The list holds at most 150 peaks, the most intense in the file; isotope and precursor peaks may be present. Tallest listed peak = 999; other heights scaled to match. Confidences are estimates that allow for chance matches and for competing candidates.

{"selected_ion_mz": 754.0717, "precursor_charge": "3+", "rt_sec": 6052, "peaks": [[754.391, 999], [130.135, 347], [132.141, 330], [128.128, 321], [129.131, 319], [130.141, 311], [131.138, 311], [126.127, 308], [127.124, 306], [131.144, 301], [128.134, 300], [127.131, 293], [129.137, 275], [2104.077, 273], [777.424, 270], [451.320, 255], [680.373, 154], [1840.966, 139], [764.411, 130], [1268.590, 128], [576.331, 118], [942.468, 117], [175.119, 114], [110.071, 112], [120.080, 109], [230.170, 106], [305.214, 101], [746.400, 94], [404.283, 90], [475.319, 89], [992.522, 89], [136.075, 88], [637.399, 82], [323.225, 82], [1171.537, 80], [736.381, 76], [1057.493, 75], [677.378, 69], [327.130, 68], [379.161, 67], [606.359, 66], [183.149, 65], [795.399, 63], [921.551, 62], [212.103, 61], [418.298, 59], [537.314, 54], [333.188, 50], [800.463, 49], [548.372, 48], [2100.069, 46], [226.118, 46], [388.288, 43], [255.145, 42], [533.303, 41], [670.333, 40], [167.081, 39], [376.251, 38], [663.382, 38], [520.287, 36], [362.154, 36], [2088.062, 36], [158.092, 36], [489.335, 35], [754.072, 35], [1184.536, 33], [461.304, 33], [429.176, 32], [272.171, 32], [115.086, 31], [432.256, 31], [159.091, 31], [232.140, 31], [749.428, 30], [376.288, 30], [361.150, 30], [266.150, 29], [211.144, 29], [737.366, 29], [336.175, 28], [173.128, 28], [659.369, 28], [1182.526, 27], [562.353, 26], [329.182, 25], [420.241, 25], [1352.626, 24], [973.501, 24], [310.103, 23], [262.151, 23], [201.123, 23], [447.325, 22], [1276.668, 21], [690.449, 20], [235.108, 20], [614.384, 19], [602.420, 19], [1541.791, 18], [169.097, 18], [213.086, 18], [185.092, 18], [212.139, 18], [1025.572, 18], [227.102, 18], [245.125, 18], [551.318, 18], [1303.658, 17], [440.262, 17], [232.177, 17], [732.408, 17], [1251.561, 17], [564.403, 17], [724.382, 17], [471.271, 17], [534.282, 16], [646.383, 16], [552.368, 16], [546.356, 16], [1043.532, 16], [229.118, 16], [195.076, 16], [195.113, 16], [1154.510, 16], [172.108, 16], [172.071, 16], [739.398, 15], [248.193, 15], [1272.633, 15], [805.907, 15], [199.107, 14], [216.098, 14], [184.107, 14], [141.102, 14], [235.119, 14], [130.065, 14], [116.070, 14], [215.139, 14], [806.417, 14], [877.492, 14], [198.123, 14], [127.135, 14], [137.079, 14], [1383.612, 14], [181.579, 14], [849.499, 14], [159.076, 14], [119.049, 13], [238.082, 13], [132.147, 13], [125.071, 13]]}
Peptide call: [TMTpro]-GLMGNPIC[Carbamidomethyl]SPQYWK[TMTpro] picked at isotope +1 (85%)
Elemental formula: C90[13C]14H161N21[15N]4O26S2
Calculated monoisotopic mass: 2258.1837 Da
Intensity explained: 46%
Measured neutral mass: 2259.193 Da (M+1 peak)
Order not shown by the fragments: G1-L2, P6-I7, C8-S9, P10-Q11
Assigned peaks:
reporter ion	130.135
reporter ion	132.141
reporter ion	128.128
reporter ion	129.131
reporter ion	130.141
reporter ion	131.138
reporter ion	126.127
reporter ion	127.124
reporter ion	131.144
reporter ion	128.134
reporter ion	127.131
reporter ion	129.137
b5+	777.424
y1+	451.320
cleaved tag	305.214
b2+	475.319
imm(Y)	136.075
y2+	637.399
b3+	606.359
y3+	800.463
b4+	663.382
imm(W)	159.091
a5+	749.428
a2+	447.325
y5+	1025.572
y7+	1272.633
reporter ion	127.135
imm(Y) isotope	137.079
reporter ion	132.147

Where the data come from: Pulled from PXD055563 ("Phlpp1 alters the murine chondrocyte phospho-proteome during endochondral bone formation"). Species of origin: Mus musculus. Sample details: material: chondrocytes; extract: total protein (unenriched); fraction: 08. Proteolysis: trypsin. The peptides were measured on Orbitrap Fusion Lumos.